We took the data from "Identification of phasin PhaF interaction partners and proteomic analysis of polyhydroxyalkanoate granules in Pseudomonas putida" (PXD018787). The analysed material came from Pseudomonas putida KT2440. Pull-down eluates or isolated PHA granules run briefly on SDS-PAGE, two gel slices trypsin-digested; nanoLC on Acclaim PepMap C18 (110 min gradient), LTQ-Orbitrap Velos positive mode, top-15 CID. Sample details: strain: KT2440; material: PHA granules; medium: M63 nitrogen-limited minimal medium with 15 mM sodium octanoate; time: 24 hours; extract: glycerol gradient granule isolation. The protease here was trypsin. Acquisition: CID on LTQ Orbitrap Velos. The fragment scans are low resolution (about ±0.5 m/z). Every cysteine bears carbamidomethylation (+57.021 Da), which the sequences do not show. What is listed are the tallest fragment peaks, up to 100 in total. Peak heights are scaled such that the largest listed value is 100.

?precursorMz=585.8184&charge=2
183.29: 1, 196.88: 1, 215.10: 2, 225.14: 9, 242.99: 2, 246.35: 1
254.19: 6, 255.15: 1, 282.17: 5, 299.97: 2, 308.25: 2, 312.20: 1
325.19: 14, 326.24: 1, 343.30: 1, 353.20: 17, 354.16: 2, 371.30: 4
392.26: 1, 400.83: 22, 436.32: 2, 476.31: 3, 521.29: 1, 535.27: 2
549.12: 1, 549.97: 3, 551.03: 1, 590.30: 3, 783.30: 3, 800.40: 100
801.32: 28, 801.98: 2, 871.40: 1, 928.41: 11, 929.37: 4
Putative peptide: ELGAPLNTEVK 0.99
PTMs: none | Molecular formula: C51H87N13O18 | Monoisotopic mass: 1169.6292 Da | Mass error: -5.9 ppm | Bond coverage: 5 of 10 | From protein: Electron transfer flavoprotein-ubiquinone oxidoreductase (PP_4203, Q88F95) | Location: 78-88 | Precursor neutral mass: 1169.622 Da | Order taken from the database: E1-L2, P5-L6, T8-K11
Fragment assignments: y_4+ (476.31) | y_5+ (590.30) | y_7+ (800.40) | y_7++ (400.83) | y_8++ (436.32) | y_9+ (928.41) | b_2+ (242.99) | b_4+ (371.30) | y_7-NH3+ (783.30) | b_2-H2O+ (225.14) | b_3-H2O+ (282.17) | b_4-H2O+ (353.20) | a_2+ (215.10) | b_4-H2O+ isotope (354.16) | y_7+ isotope (801.32) | y_9+ isotope (929.37)